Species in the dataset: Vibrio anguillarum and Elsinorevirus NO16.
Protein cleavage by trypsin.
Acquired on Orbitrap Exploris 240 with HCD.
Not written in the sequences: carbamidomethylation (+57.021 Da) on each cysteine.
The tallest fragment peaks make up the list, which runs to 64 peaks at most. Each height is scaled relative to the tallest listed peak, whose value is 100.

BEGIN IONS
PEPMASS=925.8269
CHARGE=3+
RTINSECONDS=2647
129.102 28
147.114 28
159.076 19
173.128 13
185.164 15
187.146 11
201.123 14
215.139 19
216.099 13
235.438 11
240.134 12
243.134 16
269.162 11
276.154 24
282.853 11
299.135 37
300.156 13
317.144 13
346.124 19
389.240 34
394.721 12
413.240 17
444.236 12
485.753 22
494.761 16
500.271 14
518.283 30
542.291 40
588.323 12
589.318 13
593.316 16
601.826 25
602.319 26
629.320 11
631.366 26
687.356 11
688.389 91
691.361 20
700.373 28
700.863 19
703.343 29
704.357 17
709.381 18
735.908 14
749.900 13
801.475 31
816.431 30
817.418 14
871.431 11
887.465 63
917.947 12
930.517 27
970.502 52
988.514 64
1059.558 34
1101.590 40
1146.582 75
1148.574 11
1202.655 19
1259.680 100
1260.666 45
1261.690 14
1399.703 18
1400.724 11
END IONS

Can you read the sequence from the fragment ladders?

Precursor neutral mass is 2774.459 Da (m/z 925.8269, charge state 3+).

Here is the y series, read from the C-terminus and starting from water plus a proton (19.018):
y1 147.114: +128.096 = K
y2 276.154: +129.040 = E
y3 389.240: +113.086 = L/I
y4 518.283: +129.043 = E
y5 631.366: +113.083 = L/I
y6 688.389: +57.023 = G
y7 801.475: +113.086 = L/I
y8 930.517: +129.042 = E
y9 1059.558: +129.041 = E
y10 1146.582: +87.024 = S
Remaining mass between the last y ion and MH+: 1628.88 = unidentified residues

b series (read from the N-terminus; start 1.007, a proton):
b 588.323: +587.316 = unidentified residues
b 703.343: +115.020 = D
b 816.431: +113.088 = L/I
b 887.465: +71.034 = A
b 988.514: +101.049 = T
b 1101.590: +113.076 = L/I
b 1202.655: +101.065 = T
b 1259.680: +57.025 = G

From b 1259.680, y 1146.582 and the neutral mass: 370.21 = unidentified residues

These steps get as far as (587.316 Da)DLATLTG(370.21 Da)SEELGLELEK, leaving the gaps open. Read L as L or I.

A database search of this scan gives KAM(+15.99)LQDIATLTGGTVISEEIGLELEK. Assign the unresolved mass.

587.316 Da is KAM(+15.99)LQ, whose residues add up to 587.310.
370.21 Da is GTVI, whose residues add up to 370.222.
The whole peptide comes to 2774.462 Da, against 2774.459 measured.

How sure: 99%
Explained peaks: y1 147.114; y2 276.154; y3 389.240; y4 518.283; y5 631.366; y6 688.389; y7 801.475; y8 930.517; y9 1059.558; y10 1146.582; b5 588.323; b6 703.343; b7 816.431; b8 887.465; b8++ 444.236; b9 988.514; b9++ 494.761; b10 1101.590; b11 1202.655; b11++ 601.826; b12 1259.680; b14++ 709.381; y1-H2O 129.102; y4-H2O 500.271; b9-H2O 970.502; b9-H2O++ 485.753; b10-H2O++ 542.291; b11-NH3++ 593.316; b14-NH3 1400.724; b14-H2O++ 700.373; b14-NH3++ 700.863; b15-H2O++ 749.900; int(TG) 159.076; int(TV-CO) 173.128; int(TL-CO) 187.146; int(TV) 201.123; int(TL) 215.139; int(TGG) 216.099; int(EI) 243.134; int(DIA) 300.156; int(TGGT) 317.144; int(SEE) 346.124; int(EIGL) 413.240